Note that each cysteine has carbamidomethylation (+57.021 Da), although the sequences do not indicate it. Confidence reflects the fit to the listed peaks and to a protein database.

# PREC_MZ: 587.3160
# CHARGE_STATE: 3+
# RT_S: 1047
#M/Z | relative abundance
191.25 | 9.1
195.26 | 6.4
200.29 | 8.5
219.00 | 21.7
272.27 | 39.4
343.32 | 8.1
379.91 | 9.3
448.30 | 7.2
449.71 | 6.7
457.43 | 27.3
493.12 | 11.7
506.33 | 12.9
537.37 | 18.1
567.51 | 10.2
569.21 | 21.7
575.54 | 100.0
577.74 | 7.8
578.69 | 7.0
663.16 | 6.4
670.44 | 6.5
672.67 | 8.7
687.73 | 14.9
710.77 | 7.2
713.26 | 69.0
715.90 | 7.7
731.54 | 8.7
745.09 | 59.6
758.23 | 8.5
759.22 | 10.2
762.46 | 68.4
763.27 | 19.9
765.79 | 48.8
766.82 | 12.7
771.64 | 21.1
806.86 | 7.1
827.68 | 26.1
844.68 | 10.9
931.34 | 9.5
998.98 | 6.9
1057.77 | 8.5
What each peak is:
m/z 191.25: a2
m/z 219.00: b2
m/z 272.27: y2
m/z 343.32: y3
m/z 379.91: y7++
m/z 449.71: y9-H2O++
m/z 457.43: y4
m/z 493.12: b10-H2O++
m/z 537.37: b11++
m/z 670.44: y6-NH3
m/z 731.54: b7
m/z 745.09: b15++
m/z 771.64: y15++
m/z 844.68: b8
Shortlist:
* AFVNSLVLSAATENAPR, 0.99
Formula: C77H126N22O25
Calculated monoisotopic mass: 1758.9264 Da
Explained intensity: 33%
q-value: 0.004
Protein: Ketoreductase domain-containing protein (PTTT1_LOCUS12679, A0A8J9T1X4)
Residues: 177-193
Residues whose order the peaks leave open: A1-F2, V3-V7, S9-A10, T12-E13, P16-R17

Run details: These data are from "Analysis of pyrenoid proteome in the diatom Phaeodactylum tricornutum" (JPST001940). Sampled organism(s): Phaeodactylum tricornutum. The study sought the protein components of the pyrenoid in the diatom Phaeodactylum tricornutum, which is hard to isolate intact. Cells were crosslinked in vivo with photoreactive amino acids, Rubisco (RbcL)-enriched fractions were obtained, and these were analysed by LC-MS/MS to identify pyrenoid proteins. Protein cleavage by trypsin. Spectra were acquired on LTQ Orbitrap. Low-resolution MS/MS; allow 0.5 m/z on fragment masses.